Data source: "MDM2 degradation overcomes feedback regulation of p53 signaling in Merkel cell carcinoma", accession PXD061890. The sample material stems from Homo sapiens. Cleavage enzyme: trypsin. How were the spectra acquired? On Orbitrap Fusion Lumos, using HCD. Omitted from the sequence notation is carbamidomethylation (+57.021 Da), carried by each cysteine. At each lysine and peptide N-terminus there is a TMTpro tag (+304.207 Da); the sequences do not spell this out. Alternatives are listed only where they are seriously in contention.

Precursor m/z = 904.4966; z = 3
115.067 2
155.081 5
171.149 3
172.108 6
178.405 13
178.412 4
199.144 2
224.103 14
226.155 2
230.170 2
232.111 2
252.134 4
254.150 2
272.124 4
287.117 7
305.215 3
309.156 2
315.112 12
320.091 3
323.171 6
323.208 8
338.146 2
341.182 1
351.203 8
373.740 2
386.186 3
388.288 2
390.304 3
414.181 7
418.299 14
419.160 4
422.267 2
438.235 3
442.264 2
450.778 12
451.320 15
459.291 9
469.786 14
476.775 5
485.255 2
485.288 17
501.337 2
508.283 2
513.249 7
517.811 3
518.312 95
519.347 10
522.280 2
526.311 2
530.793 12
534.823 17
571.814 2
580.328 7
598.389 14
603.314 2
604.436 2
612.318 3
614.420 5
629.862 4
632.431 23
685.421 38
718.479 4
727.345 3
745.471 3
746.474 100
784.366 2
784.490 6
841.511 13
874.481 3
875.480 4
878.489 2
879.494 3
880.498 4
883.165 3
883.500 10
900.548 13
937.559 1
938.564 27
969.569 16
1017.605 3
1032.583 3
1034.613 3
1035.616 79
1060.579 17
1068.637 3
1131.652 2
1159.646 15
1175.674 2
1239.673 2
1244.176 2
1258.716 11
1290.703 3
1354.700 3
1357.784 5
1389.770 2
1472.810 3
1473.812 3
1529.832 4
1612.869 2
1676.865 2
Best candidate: ITINPGCVVVDGM(ox)PPGVSFK, 99%
Molecular formula: C109[13C]14H201N25[15N]4O34S2
Precursor mass error: -0.1 ppm
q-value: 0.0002
Protein: General transcription factor II-I (GTF2I, P78347)
Protein positions: 897-916
Protein's organism: Homo sapiens
Neutral mass: 2710.468 Da
Annotation:
* 155.081 = internal-PG
* 171.149 = internal-VV-CO
* 199.144 = internal-VV
* 252.134 = internal-PPG
* 254.150 = internal-PGV
* 272.124 = internal-VDG
* 305.215 = tag ion
* 315.112 = internal-PGC
* 320.091 = internal-DGM(ox)
* 341.182 = internal-PGVS
* 351.203 = internal-PPGV
* 390.304 = a1
* 414.181 = internal-PGCV
* 418.299 = b1
* 419.160 = internal-VDGM(ox)
* 438.235 = internal-PPGVS
* 451.320 = y1
* 469.786 = y6++
* 501.337 = b2-H2O
* 513.249 = internal-PGCVV
* 518.312 = y7++
* 519.347 = b2
* 598.389 = y2
* 604.436 = a3
* 612.318 = internal-PGCVVV
* 614.420 = b3-H2O
* 632.431 = b3
* 685.421 = y3
* 718.479 = a4
* 746.474 = b4
* 784.490 = y4
* 841.511 = y5
* 883.165 = precursor-CH4SO+++
* 900.548 = b6
* 938.564 = y6
* 1017.605 = y7-H2O
* 1032.583 = a7
* 1035.616 = y7
* 1060.579 = b7
* 1131.652 = a8
* 1159.646 = b8
* 1175.674 = y9-CH4SO
* 1239.673 = y9
* 1258.716 = b9
* 1290.703 = y10-CH4SO
* 1354.700 = y10
* 1357.784 = b10
* 1389.770 = y11-CH4SO
* 1472.810 = b11
* 1473.812 = b11 isotope
* 1529.832 = b12
* 1612.869 = b13-CH4SO
* 1676.865 = b13